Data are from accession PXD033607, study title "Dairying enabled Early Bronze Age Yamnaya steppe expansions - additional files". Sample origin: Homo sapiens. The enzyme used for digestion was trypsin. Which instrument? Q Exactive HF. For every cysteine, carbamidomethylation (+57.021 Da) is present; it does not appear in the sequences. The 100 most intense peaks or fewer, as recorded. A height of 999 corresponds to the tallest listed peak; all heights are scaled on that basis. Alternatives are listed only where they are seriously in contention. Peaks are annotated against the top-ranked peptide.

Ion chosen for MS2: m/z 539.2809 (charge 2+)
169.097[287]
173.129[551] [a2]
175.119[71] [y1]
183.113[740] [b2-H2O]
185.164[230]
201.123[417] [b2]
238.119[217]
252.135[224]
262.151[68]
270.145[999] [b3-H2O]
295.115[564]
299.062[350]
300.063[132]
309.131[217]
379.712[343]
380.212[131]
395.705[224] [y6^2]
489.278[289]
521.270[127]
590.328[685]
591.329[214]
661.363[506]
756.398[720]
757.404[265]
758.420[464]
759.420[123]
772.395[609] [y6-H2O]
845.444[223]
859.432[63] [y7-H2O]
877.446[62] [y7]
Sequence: ISSELEMLR
Probability: 0.60